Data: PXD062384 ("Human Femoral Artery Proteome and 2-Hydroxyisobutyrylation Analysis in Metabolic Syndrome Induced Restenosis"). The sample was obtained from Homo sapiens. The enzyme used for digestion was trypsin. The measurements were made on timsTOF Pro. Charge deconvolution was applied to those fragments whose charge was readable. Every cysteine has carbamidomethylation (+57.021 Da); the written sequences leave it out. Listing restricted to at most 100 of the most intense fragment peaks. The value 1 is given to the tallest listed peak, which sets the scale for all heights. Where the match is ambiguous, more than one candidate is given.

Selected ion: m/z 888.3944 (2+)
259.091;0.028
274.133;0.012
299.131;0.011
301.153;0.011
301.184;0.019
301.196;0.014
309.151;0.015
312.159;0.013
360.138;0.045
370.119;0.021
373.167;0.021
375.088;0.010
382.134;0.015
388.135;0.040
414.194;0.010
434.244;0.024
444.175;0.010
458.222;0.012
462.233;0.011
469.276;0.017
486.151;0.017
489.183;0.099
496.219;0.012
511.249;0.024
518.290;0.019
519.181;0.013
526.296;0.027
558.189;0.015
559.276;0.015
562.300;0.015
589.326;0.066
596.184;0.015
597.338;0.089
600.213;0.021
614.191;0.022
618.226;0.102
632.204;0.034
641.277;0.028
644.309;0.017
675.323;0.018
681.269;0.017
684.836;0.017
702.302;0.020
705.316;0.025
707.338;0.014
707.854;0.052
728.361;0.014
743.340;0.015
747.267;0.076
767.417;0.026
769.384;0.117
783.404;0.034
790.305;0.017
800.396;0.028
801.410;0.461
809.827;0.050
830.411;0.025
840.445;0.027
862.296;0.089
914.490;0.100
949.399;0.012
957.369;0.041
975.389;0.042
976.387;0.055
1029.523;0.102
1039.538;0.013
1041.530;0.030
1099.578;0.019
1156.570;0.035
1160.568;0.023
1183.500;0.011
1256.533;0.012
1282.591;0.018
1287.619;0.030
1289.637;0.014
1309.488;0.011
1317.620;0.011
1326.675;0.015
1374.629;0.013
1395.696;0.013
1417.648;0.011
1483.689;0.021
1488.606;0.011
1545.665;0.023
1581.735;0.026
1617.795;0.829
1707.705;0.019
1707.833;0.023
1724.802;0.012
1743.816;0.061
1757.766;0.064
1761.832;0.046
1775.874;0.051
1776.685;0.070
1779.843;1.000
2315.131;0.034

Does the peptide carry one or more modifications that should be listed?
No reportable modification.

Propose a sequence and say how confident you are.
1. TEEEEEDLPDAQTAAK, probability 0.99

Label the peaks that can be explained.
int AQT	301.153
b3	360.138
int EEE	388.135
b4	489.183
y5	518.290
y6	589.326
b5-H2O	600.213
b5	618.226
y12^2	644.309
b6	747.267
y8-H2O	783.404
y8	801.410
b7	862.296
y9	914.490
b8-H2O	957.369
b8	975.389
y10	1029.523
y12	1287.619
y14	1545.665